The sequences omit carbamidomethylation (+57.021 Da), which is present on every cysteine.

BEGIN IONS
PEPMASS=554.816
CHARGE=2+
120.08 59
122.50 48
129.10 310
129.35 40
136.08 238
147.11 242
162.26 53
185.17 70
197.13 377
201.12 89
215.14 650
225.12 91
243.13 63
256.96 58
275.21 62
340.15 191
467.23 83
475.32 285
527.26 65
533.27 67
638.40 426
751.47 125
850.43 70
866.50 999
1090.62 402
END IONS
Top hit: EIDLYTVKK
Confidence: firm
Not ruled out: -
Monoisotopic mass: 1107.6176 Da | Backbone bonds with an ion: 6 of 8 | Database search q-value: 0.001 | Order not fixed by the main ion series: E1-I2, T6-V7
Fragment matches: 129.10 = y1-H2O | 136.08 = imm(Y) | 147.11 = y1 | 201.12 = internal TV | 215.14 = a2 | 225.12 = b2-H2O | 243.13 = b2 | 275.21 = y2 | 340.15 = b3-H2O | 475.32 = y4 | 638.40 = y5 | 751.47 = y6 | 866.50 = y7

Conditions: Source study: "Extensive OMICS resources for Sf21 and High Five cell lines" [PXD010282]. Organisms in this study: Spodoptera frugiperda and Trichoplusia ni. Conditions of this sample: strain: High Five; material: cells; extract: tryptic peptides, high pH reversed-phase prefractionated; method: MaxQuant Andromeda peak list, HCD FTMS. Protease for the digest: trypsin. Fragment peaks have been charge-reduced to 1+ wherever their charge could be determined.